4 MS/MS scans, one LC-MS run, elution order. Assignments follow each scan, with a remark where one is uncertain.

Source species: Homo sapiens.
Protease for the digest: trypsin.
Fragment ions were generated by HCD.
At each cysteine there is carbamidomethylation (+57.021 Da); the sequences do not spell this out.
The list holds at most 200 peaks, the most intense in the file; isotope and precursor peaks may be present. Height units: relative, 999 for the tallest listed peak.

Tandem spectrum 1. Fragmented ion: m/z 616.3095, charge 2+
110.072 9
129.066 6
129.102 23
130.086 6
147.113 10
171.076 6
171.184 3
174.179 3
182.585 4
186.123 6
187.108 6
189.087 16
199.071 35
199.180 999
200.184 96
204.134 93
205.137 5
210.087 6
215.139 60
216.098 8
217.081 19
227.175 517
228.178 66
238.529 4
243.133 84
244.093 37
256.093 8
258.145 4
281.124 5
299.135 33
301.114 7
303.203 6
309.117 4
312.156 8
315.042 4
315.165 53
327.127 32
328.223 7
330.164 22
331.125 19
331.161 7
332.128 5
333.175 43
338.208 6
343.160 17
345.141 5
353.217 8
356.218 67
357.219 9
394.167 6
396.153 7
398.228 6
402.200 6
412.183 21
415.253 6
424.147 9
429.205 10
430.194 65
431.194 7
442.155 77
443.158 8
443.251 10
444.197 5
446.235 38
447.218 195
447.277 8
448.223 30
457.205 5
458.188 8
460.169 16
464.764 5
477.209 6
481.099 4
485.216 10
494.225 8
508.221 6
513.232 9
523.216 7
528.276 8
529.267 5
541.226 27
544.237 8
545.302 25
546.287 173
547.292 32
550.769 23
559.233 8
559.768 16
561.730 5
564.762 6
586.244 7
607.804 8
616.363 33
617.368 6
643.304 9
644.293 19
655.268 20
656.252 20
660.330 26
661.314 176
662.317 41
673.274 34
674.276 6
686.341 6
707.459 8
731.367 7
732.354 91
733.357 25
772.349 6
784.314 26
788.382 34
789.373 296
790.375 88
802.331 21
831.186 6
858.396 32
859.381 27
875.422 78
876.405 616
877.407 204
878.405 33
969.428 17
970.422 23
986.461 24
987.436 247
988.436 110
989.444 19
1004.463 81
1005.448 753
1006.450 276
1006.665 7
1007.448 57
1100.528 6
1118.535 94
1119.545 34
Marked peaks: internal GA (129.066); y1-H2O (129.102); y1-NH3 (130.086); y1 (147.113); y2-H2O (186.123); y2-NH3 (187.108); internal ES-CO (189.087); internal ES-H2O (199.071); a2 (199.180); a2 M+1 (200.184); y2 (204.134); y2 M+1 (205.137); internal LE-CO (215.139); internal SGA (216.098); internal ES (217.081); b2 (227.175); b2 M+1 (228.178); internal LE (243.133); internal NQ[+0.9840] (244.093); internal NQ[+0.9840]G (301.114); internal LES-H2O (312.156); y3-H2O (315.165); a3 (328.223); internal LES (330.164); internal SGAD (331.125); y6^2 (331.161); internal SGAD M+1 (332.128); y3 (333.175); b3-H2O (338.208); internal VNQ[+0.9840] (343.160); internal ESGA (345.141); b3 (356.218); b3 M+1 (357.219); a4 (415.253); y4-NH3 (430.194); y4-NH3 M+1 (431.194); b4 (443.251); y4 (447.218); y4 M+1 (448.223); internal DVNQ[+0.9840] (458.188); y10-H2O^2 (494.225); y5 (546.287); y5 M+1 (547.292); y11-H2O^2 (550.769); y11^2 (559.768); parent-NH3^2 (607.804); y6-H2O (643.304); y6-NH3 (644.293); y6 (661.314); y6 M+1 (662.317); b7 (686.341); y7 (732.354); y7 M+1 (733.357); y8-NH3 (772.349); y8 (789.373); y8 M+1 (790.375); y9-H2O (858.396); y9-NH3 (859.381); y9 (876.405); y9 M+1 (877.407); y9 M+2 (878.405); y10-H2O (987.436); y10-H2O M+1 (988.436); y10-H2O M+2 (989.444); y10 (1005.448); y10 M+1 (1006.450); y10 M+2 (1007.448); y11-H2O (1100.528); y11 (1118.535); y11 M+1 (1119.545)
Proposed peptide: LLESGADVNQ[+0.9840]GK (0.95)
Molecular formula: C51H86N14O21
Precursor error: -3.9 ppm
Explained intensity: 86%
Protein match: Ankyrin repeat and SOCS box protein 9 (ASB9, Q96DX5)
Position in protein: 186-197

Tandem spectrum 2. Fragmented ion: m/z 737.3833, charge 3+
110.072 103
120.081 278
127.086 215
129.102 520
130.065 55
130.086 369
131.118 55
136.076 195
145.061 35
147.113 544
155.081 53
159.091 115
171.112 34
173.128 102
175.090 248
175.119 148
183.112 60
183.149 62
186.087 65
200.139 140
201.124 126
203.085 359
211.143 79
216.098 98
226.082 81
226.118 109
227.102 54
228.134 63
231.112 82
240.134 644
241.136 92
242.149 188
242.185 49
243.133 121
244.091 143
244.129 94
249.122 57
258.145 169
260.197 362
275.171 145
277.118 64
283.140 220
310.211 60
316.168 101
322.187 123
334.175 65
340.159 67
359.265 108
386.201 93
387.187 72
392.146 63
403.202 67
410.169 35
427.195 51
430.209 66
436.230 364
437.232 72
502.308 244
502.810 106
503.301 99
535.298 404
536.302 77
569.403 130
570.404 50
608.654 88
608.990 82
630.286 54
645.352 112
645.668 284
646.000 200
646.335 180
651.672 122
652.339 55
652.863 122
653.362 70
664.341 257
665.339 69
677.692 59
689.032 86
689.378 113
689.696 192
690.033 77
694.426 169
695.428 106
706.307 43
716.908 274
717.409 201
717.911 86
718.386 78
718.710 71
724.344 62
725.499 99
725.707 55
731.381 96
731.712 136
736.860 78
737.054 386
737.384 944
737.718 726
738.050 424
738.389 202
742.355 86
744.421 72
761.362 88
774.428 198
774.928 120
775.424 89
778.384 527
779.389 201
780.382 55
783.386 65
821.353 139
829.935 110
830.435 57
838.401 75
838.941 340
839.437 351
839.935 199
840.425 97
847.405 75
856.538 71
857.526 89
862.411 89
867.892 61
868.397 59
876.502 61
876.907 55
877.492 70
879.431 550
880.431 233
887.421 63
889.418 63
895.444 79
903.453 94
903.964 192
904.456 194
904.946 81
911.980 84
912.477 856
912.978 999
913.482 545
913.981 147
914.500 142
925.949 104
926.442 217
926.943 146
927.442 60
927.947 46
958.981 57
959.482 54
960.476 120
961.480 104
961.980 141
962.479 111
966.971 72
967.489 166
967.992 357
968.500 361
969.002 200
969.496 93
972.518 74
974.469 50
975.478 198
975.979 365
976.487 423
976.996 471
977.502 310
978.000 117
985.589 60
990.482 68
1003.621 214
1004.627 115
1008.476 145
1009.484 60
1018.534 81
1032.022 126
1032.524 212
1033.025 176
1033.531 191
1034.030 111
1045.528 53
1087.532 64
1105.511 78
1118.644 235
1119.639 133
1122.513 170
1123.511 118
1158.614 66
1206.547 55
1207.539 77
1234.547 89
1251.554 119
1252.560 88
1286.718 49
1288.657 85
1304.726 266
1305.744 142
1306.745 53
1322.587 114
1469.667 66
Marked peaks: Imm-F (120.081); y1-H2O (129.102); y1-NH3 (130.086); b2 (145.061); y1 (147.113); Imm-W (159.091); internal SL-CO (173.128); internal SL-H2O (183.112); internal PI-CO (183.149); internal SL (201.124); internal PI (211.143); b3-H2O (240.134); b3-H2O M+1 (241.136); y2-H2O (242.185); internal LQ[+0.9840] (243.133); internal DK (244.129); internal Q[+0.9840]F-CO (249.122); b3 (258.145); y2 (260.197); internal Q[+0.9840]F (277.118); internal PIV (310.211); y3 (359.265); b4 (387.187); internal FED (392.146); internal DKW (430.209); y8^2 (502.308); y8^2 M+1 (502.810); y5 (569.403); y5 M+1 (570.404); y15^3 (651.672); y10^2 (652.863); y10^2 M+1 (653.362); y11^2 (716.908); y11^2 M+1 (717.409); y11^2 M+2 (717.911); y6 (725.499); parent-H2O^3 (731.381); parent-H2O^3 M+1 (731.712); parent^3 (737.384); parent^3 M+1 (737.718); parent^3 M+2 (738.050); parent^3 M+3 (738.389); y12^2 (774.428); y12^2 M+1 (774.928); y12^2 M+2 (775.424); y13-H2O^2 (829.935); y13-H2O^2 M+1 (830.435); y13^2 (838.941); y13^2 M+1 (839.437); y13^2 M+2 (839.935); y7 (856.538); y14-NH3^2 (903.964); y14^2 (912.477); y14^2 M+1 (912.978); y14^2 M+2 (913.482); y14^2 M+3 (913.981); b15^2 (926.442); b15^2 M+1 (926.943); b15^2 M+2 (927.442); b15^2 M+3 (927.947); b16-H2O^2 (966.971); y15-H2O^2 (967.992); y15-H2O^2 M+1 (968.500); y15-H2O^2 M+2 (969.002); y15-H2O^2 M+3 (969.496); b16^2 (975.979); b16^2 M+1 (976.487); b16^2 M+2 (976.996); b16^2 M+3 (977.502); y8 (1003.621); y8 M+1 (1004.627); b17^2 (1032.524); b17^2 M+1 (1033.025); b17^2 M+2 (1033.531); b17^2 M+3 (1034.030); y9 (1118.644); y9 M+1 (1119.639); b10 (1207.539); y10-H2O (1286.718); y10 (1304.726)
Proposed peptide: GSLQ[+0.9840]FEDKWDFMRPIVLK (0.60); else GSLQFEDKWDFMRPIVLK picked at isotope +1 (0.35)
Protein match: Cullin-5 (CUL5, Q93034)
Position in protein: 11-28

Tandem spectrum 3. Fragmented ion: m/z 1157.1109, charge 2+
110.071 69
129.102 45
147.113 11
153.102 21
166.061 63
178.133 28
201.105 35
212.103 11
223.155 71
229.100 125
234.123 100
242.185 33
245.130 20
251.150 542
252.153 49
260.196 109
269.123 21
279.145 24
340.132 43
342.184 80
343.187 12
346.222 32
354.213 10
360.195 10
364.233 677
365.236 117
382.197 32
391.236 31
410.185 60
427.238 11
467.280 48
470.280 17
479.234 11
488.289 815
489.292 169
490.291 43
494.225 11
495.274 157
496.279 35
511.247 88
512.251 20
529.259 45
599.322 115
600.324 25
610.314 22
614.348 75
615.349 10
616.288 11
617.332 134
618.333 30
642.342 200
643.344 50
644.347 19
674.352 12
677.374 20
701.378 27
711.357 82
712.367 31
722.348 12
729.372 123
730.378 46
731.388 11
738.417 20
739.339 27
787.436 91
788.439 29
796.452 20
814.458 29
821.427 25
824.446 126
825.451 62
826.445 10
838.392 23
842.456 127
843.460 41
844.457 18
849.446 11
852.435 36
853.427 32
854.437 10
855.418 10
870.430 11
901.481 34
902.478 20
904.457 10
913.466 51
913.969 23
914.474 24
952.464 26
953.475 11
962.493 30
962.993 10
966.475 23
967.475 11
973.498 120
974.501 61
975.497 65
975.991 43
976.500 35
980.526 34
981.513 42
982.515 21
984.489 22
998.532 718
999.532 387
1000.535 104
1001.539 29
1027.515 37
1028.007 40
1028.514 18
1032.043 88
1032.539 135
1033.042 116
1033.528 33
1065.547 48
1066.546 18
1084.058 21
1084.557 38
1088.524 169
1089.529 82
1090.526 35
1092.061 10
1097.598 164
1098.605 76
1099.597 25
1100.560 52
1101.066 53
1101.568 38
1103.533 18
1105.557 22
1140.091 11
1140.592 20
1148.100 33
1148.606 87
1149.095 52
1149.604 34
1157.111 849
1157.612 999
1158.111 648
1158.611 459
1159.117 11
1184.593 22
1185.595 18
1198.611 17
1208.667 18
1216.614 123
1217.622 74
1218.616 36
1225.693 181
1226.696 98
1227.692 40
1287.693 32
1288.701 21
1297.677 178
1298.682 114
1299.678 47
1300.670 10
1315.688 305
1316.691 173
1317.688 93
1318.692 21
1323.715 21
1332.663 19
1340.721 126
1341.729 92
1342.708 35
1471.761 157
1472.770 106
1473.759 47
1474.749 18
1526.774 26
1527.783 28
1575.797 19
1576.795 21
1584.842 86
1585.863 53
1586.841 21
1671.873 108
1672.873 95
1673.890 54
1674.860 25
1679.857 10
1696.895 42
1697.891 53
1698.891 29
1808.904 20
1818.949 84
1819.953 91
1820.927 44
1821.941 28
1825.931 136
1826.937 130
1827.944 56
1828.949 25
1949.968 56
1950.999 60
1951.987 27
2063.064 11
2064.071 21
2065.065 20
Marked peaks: Imm-H (110.071); y1-H2O (129.102); y1 (147.113); internal PM-CO (201.105); internal PN (212.103); a2 (223.155); internal PM (229.100); y2-H2O (242.185); internal LM (245.130); b2 (251.150); b2 M+1 (252.153); y2 (260.196); internal PNG (269.123); internal PML (342.184); internal PML M+1 (343.187); b3-H2O (346.222); b3 (364.233); b3 M+1 (365.236); y3 (391.236); a4 (467.280); y4-H2O (470.280); internal LMFS (479.234); y4 (488.289); y4 M+1 (489.292); b4 (495.274); b4 M+1 (496.279); internal PNGIE (511.247); internal PNGIE M+1 (512.251); internal HLMF (529.259); y5-H2O (599.322); y5-H2O M+1 (600.324); a5 (614.348); a5 M+1 (615.349); y5 (617.332); y5 M+1 (618.333); b5 (642.342); b5 M+1 (643.344); b5 M+2 (644.347); a6 (701.378); b6-H2O (711.357); b6-H2O M+1 (712.367); b6 (729.372); b6 M+1 (730.378); y7 (787.436); y7 M+1 (788.439); a7 (814.458); b7-H2O (824.446); b7-H2O M+1 (825.451); b7 (842.456); b7 M+1 (843.460); b7 M+2 (844.457); y8 (901.481); y8 M+1 (902.478); b16-H2O^2 (904.457); b16^2 (913.466); b16^2 M+1 (913.969); b16^2 M+2 (914.474); b8 (973.498); b8 M+1 (974.501); y17^2 (975.497); y17^2 M+1 (975.991); y17^2 M+2 (976.500); y9-H2O (980.526); y9-NH3 (981.513); y9-NH3 M+1 (982.515); y9 (998.532); y9 M+1 (999.532); y9 M+2 (1000.535); y9 M+3 (1001.539); b18^2 (1027.515); y18^2 (1032.043); y18^2 M+1 (1032.539); y18^2 M+2 (1033.042); b19^2 (1084.058); b19^2 M+1 (1084.557); b9 (1088.524); b9 M+1 (1089.529); b9 M+2 (1090.526); y19-NH3^2 (1092.061); y10 (1097.598); y10 M+1 (1098.605); y19^2 (1100.560); y19^2 M+1 (1101.066); y19^2 M+2 (1101.568); parent-H2O^2 (1148.100); parent-NH3^2 (1148.606); parent^2 (1157.111); parent^2 M+1 (1157.612); parent^2 M+2 (1158.111); parent^2 M+3 (1158.611); b10-H2O (1198.611); y11-NH3 (1208.667); b10 (1216.614); b10 M+1 (1217.622); b10 M+2 (1218.616); y11 (1225.693); y11 M+1 (1226.696); y11 M+2 (1227.692); a11 (1287.693); a11 M+1 (1288.701); b11-H2O (1297.677); b11-H2O M+1 (1298.682); b11-H2O M+2 (1299.678); b11 (1315.688); b11 M+1 (1316.691); b11 M+2 (1317.688); b11 M+3 (1318.692); y12 (1340.721); y12 M+1 (1341.729); y13 (1471.761); y13 M+1 (1472.770); b13 (1526.774); b13 M+1 (1527.783); y14 (1584.842); y15 (1671.873); y15 M+1 (1672.873); y15 M+2 (1673.890); b15-NH3 (1679.857); b15 (1696.895); b15 M+1 (1697.891); b15 M+2 (1698.891); b16-NH3 (1808.904); y16 (1818.949); y16 M+1 (1819.953); b16 (1825.931); b16 M+1 (1826.937); b16 M+2 (1827.944); b16 M+3 (1828.949); y17 (1949.968); y18 (2063.064); y18 M+1 (2064.071); y18 M+2 (2065.065)
Proposed peptide: LHLMFSLMDKVPNGIEPMLK (0.99)
Molecular formula: C105H173N25O27S3
Precursor error: -1.0 ppm
Explained intensity: 89%
Protein match: Cullin-5 (CUL5, Q93034)
Position in protein: 293-312

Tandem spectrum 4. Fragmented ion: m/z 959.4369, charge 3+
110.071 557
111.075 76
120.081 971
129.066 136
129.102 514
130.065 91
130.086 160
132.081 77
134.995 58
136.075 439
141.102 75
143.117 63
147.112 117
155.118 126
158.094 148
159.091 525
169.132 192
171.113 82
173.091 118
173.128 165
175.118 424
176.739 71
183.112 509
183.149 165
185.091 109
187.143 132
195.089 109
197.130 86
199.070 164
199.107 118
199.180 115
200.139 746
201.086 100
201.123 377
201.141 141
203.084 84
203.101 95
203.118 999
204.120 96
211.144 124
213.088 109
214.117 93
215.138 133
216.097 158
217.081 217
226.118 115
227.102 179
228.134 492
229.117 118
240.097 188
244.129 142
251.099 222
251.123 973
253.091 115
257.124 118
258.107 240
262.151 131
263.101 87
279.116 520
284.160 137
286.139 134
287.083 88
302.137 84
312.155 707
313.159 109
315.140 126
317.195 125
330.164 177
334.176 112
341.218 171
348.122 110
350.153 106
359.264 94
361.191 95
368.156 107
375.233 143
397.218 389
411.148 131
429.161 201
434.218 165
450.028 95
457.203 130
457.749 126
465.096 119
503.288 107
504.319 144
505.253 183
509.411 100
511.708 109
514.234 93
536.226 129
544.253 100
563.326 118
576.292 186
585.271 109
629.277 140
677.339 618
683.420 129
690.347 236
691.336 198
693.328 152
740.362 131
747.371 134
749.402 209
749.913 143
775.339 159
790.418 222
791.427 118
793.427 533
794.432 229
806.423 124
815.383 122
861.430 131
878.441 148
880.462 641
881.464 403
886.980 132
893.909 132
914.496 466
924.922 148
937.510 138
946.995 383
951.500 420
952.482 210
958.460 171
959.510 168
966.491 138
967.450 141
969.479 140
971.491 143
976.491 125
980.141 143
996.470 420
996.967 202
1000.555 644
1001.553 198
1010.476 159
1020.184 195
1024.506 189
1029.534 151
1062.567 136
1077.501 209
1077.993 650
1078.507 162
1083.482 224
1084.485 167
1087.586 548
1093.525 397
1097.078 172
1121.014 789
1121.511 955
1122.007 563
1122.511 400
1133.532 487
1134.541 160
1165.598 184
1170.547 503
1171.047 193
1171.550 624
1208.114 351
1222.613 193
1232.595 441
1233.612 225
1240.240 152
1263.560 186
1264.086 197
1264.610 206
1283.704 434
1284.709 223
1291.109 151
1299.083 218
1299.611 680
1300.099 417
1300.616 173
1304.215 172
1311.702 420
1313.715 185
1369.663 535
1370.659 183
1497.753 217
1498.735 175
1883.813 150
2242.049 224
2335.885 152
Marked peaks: Imm-H (110.071); Imm-H M+1 (111.075); Imm-F (120.081); Imm-Y (136.075); y1-NH3 (158.094); Imm-W (159.091); y1 (175.118); internal AGE-H2O (240.097); y4-NH3^2 (244.129); a2 (251.123); internal AGE (258.107); y2 (262.151); b2 (279.116); internal GEV (286.139); internal ELS-H2O (312.155); internal ELS-H2O M+1 (313.159); internal ELS (330.164); b3 (350.153); y3 (375.233); b5 (536.226); y5 (690.347); y11-H2O^2 (740.362); y14^2 (967.450); y16^2 (1077.501); y17^2 (1121.014); y17^2 M+1 (1121.511); y17^2 M+2 (1122.007); y17^2 M+3 (1122.511); y8 (1133.532); y8 M+1 (1134.541); y18^2 (1170.547); y18^2 M+1 (1171.047); y9 (1232.595); y20^2 (1263.560); y21^2 (1299.083); y10 (1369.663); y10 M+1 (1370.659); y11 (1497.753)
Proposed peptide: FMAGEVSYGSWYQHVQEWWELSR picked at isotope +1 (0.90)
Molecular formula: C134H179N33O37S
Explained intensity: 31%